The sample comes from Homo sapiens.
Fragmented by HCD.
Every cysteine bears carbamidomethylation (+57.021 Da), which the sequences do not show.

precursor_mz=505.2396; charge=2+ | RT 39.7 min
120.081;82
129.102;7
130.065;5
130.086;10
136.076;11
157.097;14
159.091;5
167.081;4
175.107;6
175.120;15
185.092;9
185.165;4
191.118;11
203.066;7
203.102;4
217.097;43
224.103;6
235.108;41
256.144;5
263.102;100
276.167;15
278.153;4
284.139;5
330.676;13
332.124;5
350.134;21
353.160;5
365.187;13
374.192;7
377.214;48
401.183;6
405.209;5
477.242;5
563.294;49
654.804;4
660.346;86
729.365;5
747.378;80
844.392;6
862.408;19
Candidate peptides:
#1 FDSPWTTR | very high
Mods: none
Chemical formula: C46H64N12O14
Mass error: -1.8 ppm
Order taken from the database: none
Peak assignments: 120.081 is immonium F | 157.097 is internal-SP-CO | 159.091 is immonium W | 167.081 is internal-SP-H2O | 175.107 is internal-TT-CO | 175.120 is y1 | 185.092 is internal-SP | 203.066 is internal-DS | 203.102 is internal-TT | 235.108 is a2 | 256.144 is internal-PW-CO | 263.102 is b2 | 276.167 is y2 | 284.139 is internal-PW | 330.676 is y5++ | 332.124 is b3-H2O | 350.134 is b3 | 365.187 is y6-H2O++ | 374.192 is y6++ | 377.214 is y3 | 563.294 is y4 | 660.346 is y5 | 729.365 is y6-H2O | 747.378 is y6 | 844.392 is y7-H2O | 862.408 is y7